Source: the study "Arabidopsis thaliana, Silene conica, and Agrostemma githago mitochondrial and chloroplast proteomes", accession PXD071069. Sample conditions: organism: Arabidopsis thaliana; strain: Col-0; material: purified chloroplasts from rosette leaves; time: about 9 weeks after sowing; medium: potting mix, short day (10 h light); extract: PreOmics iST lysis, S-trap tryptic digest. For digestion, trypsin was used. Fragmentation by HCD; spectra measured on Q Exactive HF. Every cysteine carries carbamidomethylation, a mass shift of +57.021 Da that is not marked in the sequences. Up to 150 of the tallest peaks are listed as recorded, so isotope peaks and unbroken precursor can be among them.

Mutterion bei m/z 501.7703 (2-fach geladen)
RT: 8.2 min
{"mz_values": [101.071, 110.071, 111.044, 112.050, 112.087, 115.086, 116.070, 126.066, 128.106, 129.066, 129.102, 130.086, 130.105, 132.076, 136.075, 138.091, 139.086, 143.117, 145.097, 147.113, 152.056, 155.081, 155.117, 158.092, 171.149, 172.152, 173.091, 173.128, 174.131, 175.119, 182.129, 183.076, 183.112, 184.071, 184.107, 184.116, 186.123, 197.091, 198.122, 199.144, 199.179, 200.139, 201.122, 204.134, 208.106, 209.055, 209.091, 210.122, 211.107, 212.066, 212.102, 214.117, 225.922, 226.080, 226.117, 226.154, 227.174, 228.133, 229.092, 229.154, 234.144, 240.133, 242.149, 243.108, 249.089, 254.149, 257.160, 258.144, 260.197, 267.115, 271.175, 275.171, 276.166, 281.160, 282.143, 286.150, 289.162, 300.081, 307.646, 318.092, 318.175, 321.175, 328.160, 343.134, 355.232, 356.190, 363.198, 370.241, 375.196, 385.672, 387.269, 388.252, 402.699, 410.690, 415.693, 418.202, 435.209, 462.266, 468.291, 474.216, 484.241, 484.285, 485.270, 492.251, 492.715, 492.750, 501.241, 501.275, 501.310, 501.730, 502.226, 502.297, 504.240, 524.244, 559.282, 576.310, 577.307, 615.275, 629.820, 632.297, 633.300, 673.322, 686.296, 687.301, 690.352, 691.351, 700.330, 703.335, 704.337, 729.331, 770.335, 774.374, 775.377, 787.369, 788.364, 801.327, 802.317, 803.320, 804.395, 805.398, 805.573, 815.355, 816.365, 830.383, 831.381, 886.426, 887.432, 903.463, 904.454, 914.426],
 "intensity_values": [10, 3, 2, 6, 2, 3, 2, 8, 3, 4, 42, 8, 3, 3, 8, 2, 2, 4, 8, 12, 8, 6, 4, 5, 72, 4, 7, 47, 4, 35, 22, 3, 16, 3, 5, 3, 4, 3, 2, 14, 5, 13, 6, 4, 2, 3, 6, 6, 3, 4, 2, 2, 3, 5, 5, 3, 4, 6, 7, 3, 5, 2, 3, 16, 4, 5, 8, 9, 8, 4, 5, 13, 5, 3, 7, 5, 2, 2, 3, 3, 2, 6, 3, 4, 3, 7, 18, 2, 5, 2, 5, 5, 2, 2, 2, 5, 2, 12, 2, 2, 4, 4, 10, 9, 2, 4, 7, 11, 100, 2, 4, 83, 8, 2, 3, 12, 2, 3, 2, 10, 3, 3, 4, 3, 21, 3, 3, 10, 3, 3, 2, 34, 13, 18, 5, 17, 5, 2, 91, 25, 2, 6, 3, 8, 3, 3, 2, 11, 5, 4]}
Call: VVNNNVSTR [near certain, 99%]
Modifications: none | Calculated mass: 1001.5254 Da | Precursor error: +0.6 ppm | Share of listed intensity explained: 28% | Backbone bonds with an ion: 8 of 8 | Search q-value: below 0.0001
Peak identities:
112.087	imm. R-NH3
158.092	y1-NH3
171.149	a2
172.152	a2 isotope
175.119	y1
199.144	b2
276.166	y2
328.160	internal VNN
343.134	internal NNN
363.198	y3
402.699	y7^2
462.266	y4
524.244	b5-NH3
559.282	y5-NH3
576.310	y5
673.322	y6-NH3
690.352	y6
691.351	y6 isotope
787.369	y7-NH3
804.395	y7
805.398	y7 isotope
903.463	y8